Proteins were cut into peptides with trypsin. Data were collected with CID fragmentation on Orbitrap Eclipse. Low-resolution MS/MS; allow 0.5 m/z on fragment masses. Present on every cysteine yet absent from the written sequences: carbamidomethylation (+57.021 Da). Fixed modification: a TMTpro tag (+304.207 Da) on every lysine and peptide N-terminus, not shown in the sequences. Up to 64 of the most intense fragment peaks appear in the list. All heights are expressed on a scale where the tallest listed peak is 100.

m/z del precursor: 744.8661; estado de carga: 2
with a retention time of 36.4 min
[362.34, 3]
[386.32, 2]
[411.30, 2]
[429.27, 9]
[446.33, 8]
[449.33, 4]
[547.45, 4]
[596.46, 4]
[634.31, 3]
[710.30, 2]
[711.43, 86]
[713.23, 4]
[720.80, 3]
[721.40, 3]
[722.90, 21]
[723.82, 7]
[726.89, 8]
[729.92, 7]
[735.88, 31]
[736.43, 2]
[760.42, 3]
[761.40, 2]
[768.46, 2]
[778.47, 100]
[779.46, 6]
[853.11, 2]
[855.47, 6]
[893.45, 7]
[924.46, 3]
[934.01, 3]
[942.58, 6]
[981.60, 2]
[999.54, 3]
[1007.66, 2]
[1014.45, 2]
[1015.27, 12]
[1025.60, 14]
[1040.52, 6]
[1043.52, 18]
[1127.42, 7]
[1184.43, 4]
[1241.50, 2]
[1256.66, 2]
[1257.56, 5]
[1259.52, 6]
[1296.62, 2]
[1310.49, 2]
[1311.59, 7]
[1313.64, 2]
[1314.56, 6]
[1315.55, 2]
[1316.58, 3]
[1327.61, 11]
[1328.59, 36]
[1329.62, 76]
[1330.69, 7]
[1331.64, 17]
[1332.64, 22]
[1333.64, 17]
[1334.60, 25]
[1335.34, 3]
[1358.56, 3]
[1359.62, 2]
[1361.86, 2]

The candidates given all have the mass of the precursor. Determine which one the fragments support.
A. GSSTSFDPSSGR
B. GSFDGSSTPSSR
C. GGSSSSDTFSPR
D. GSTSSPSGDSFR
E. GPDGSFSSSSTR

B; GSFDGSSTPSSR. Matched b and y fragment ions: 6 for A, 17 for B, 3 for C, 5 for D and 5 for E.

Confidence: 99%
Explained peaks:
y4	446.33
y5	547.45
y6	634.31
y7	721.40
y8	778.47
y9	893.45
y10	1040.52
b1	362.34
b2	449.33
b3	596.46
b4	711.43
b5	768.46
b6	855.47
b7	942.58
b8	1043.52
b11	1314.56
y4-NH3	429.27
y8-H2O	760.42
b7-H2O	924.46
b8-H2O	1025.60
b11-H2O	1296.62
precursor-H2O++	735.88
y8 isotope	779.46
b11 isotope	1315.55